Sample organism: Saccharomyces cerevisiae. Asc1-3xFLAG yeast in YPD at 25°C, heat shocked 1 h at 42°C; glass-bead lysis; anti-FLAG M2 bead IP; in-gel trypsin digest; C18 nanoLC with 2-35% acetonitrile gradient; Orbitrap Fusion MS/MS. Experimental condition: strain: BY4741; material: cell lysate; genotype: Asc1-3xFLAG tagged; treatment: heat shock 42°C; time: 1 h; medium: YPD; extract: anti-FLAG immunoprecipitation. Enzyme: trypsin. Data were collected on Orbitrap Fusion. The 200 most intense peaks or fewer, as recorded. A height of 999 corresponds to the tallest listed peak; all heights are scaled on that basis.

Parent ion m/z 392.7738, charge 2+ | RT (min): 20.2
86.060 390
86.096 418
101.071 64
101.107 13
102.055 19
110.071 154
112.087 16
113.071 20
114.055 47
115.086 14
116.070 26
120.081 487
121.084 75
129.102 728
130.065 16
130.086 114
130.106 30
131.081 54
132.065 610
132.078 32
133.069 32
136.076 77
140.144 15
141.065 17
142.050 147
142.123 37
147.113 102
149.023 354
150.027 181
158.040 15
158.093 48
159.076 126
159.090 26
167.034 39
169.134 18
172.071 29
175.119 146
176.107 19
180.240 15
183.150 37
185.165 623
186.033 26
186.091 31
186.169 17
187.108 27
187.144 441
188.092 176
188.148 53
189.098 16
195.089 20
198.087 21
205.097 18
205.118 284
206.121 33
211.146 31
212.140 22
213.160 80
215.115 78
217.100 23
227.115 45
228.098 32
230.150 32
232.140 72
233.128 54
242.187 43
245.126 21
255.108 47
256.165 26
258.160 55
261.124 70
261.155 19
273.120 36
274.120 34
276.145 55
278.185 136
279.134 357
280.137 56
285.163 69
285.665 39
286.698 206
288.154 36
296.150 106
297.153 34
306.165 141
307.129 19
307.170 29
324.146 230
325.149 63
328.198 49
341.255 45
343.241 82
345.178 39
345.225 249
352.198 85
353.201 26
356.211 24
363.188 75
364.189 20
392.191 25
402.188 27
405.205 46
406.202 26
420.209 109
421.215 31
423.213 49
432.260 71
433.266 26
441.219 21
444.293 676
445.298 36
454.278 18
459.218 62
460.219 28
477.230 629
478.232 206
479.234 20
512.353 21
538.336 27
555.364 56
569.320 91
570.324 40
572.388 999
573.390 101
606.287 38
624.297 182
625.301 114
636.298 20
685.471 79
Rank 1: VIKVLGR [99%]
Mods: none
Calculated mass: 783.5331 Da
Precursor mass error: -0.0 ppm
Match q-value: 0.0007
Neutral mass: 783.533 Da
Order taken from the database: none
Fragment assignments: 175.119: y1; 232.140: y2; 345.225: y3; 444.293: y4; 572.388: y5; 286.698: y5 2+; 685.471: y6; 343.241: y6 2+; 213.160: b2; 341.255: b3; 158.093: y1-NH3; 215.115: y2-NH3; 328.198: y3-NH3; 555.364: y5-NH3; 278.185: y5-NH3 2+; 185.165: a2; 86.096: imm(L/I); 101.107: imm(K); 112.087: imm(R-NH3); 186.169: a2 M+1; 445.298: y4 M+1; 573.390: y5 M+1